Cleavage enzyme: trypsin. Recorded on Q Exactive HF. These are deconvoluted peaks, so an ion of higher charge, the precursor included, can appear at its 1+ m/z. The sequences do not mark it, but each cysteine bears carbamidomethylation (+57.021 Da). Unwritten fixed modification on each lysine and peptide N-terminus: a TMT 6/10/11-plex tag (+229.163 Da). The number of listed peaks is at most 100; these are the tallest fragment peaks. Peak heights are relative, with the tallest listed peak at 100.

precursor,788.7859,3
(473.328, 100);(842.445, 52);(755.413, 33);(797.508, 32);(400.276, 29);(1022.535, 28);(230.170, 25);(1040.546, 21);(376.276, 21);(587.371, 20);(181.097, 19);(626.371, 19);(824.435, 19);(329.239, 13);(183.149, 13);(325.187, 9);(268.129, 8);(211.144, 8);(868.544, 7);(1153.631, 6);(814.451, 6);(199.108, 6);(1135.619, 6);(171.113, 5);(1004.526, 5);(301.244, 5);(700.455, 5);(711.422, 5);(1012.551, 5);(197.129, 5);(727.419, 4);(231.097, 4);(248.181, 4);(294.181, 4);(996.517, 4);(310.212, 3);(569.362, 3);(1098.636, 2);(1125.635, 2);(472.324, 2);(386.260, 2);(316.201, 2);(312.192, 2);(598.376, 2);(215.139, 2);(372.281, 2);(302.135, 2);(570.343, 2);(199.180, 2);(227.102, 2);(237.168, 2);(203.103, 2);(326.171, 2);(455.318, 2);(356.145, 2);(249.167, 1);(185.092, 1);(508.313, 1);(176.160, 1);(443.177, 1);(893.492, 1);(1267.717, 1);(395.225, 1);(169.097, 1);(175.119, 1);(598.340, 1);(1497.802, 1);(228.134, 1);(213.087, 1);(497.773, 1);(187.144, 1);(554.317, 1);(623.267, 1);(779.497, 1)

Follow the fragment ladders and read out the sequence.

With m/z 788.7859 and charge 3+, the precursor has a neutral mass of 2363.336 Da.

y ladder as read from the C-terminus, with water plus a proton (19.018) as the base:
y1 376.276: +357.258 = K(+229.16)
y2 473.328: +97.052 = P
y3 587.371: +114.043 = N
y4 700.455: +113.084 = L/I
y5 797.508: +97.053 = P
y6 868.544: +71.036 = A
y8 1098.636: +230.092 = a gap (could be E + T, or M + V, in either order)
The whole peptide (MH+) lies 1265.71 above the last y ion, matching a stretch that the mass alone does not identify

For the b series, read from the N-terminus and start from a proton (1.007):
b1 329.239: +328.232 = V with the terminal +229.16
b2 400.276: +71.037 = A
b4 626.371: +226.095 = a gap (could be E + P, in either order)
b5 755.413: +129.042 = E
b6 842.445: +87.032 = S
b8 1040.546: +198.101 = a gap (could be P + T, in either order)
b9 1153.631: +113.085 = L/I

Between the cleavages of b 1153.631 and y 1098.636, by the precursor mass: 113.08 = L/I

Together the steps give VA[gap 226.095]ES[gap 198.101]LL[gap 230.092]APLNPK, with each open stretch written as its mass. Read L as L or I.

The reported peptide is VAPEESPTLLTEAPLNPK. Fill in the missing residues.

PE weighs 226.095, for the gap of 226.095.
PT weighs 198.100, for the gap of 198.101.
TE weighs 230.090, for the gap of 230.092.
The whole peptide comes to 2363.335 Da, against 2363.336 measured.

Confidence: confident, 99%
Fragment assignments: 169.10 is int. AP, 171.11 is int. PT-CO, 181.10 is int. PT-H2O, 183.15 is int. PL-CO, 185.09 is int. SP, 187.14 is int. TL-CO, 197.13 is int. TL-H2O, 199.11 is int. PT, 203.10 is int. TE-CO, 211.14 is int. PL, 213.09 is int. TE-H2O, 215.14 is int. TL, 227.10 is int. PE, 228.13 is int. LN, 230.17 is cleaved tag, 231.10 is int. TE, 237.17 is y2++, 294.18 is int. PTL-H2O, 301.24 is a1+, 302.14 is int. TEA, 312.19 is int. PTL, 325.19 is int. PLN, 329.24 is b1+, 356.15 is int. PEE, 372.28 is a2+, 376.28 is y1+, 400.28 is b2+, 443.18 is int. PEES, 455.32 is y2-H2O+, 473.33 is y2+, 569.36 is y3-H2O+, 570.34 is y3-NH3+, 587.37 is y3+, 598.38 is a4+, 626.37 is b4+, 700.46 is y4+, 727.42 is a5+, 755.41 is b5+, 797.51 is y5+, 814.45 is a6+, 824.44 is b6-H2O+, 842.45 is b6+, 868.54 is y6+, 1012.55 is a8+, 1022.54 is b8-H2O+, 1040.55 is b8+, 1098.64 is y8+, 1125.64 is a9+, 1135.62 is b9-H2O+, 1153.63 is b9+